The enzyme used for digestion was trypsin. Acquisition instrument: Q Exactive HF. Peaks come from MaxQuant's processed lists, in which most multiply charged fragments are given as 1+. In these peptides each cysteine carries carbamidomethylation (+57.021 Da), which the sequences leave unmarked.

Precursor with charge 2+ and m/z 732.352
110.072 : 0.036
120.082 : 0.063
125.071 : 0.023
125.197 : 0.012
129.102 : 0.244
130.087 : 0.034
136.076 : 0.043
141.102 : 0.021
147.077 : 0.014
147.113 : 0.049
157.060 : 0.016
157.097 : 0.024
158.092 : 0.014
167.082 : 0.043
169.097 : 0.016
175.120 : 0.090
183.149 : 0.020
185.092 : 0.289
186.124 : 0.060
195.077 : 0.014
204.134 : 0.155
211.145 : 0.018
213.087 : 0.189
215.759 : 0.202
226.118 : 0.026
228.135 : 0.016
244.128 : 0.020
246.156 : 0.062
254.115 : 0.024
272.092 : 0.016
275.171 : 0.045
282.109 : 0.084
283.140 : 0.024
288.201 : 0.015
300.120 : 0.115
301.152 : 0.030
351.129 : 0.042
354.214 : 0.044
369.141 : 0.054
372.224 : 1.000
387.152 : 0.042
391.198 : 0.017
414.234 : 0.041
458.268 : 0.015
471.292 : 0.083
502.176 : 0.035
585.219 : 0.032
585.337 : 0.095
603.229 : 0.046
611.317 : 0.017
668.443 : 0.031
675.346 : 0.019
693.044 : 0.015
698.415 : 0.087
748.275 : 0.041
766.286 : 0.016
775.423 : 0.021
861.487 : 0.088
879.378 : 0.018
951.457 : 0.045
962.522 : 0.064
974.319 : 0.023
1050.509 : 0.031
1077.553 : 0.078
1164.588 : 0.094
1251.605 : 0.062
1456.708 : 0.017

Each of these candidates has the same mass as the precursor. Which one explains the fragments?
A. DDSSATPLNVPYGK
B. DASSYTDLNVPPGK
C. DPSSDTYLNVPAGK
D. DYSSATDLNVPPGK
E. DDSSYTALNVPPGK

The answer is DPSSDTYLNVPAGK, option C.

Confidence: secure, 99%
Peaks accounted for:
  129.10 y1-18
  130.09 y1-17
  136.08 Imm-Y
  141.10 int PA-28
  147.11 y1
  169.10 int PA
  185.09 a2
  186.12 y2-18
  195.08 b2-18
  204.13 y2
  213.09 b2
  226.12 int PAG
  228.14 int LN
  275.17 y3
  282.11 b3-18
  300.12 b3
  354.21 y4-18
  369.14 b4-18
  372.22 y4
  387.15 b4
  391.20 int YLN
  471.29 y5
  502.18 b5
  585.22 b6-18
  585.34 y6
  603.23 b6
  698.42 y7
  748.28 b7-18
  766.29 b7
  861.49 y8
  879.38 b8
  962.52 y9
  1077.55 y10
  1164.59 y11
  1251.61 y12